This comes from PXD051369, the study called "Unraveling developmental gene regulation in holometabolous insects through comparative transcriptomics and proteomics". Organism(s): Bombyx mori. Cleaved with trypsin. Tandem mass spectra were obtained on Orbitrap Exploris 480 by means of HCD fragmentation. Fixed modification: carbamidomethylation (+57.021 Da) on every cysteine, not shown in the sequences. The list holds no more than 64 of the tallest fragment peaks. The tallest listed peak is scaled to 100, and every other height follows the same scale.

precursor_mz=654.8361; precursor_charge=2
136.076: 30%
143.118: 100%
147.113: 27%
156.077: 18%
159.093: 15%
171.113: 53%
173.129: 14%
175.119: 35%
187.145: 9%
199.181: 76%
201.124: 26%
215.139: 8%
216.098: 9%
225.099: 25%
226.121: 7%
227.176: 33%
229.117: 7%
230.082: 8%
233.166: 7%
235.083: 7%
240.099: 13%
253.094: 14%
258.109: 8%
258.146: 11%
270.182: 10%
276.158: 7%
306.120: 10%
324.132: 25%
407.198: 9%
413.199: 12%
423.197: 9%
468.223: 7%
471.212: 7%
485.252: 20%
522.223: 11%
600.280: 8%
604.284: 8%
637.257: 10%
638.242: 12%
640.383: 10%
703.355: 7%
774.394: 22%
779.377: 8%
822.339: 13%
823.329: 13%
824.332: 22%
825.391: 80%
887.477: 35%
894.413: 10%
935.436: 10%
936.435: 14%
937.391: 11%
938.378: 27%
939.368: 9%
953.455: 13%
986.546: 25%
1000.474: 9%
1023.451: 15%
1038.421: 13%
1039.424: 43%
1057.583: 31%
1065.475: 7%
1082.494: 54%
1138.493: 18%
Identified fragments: 825.391 -> y6; 199.181 -> a2; 1082.494 -> y8; 175.119 -> y1; 227.176 -> b2; 136.076 -> Y immonium; 485.252 -> y3; 953.455 -> y7; 413.199 -> y6²⁺; 935.436 -> y7-H2O; 600.280 -> y4; 1065.475 -> y8-NH3; 468.223 -> y3-NH3
Possible identities:
  IIEQPQDYFR, probability 99%
Modified residues: none | Error: +5.1 ppm | Intensity explained: 31% | Bond coverage: 6 of 9 | Protein match: RHD domain-containing protein (100124425, A0A8R2LW60) | Location: 56-65 | Protein's organism: Bombyx mori | Measured neutral mass: 1307.658 Da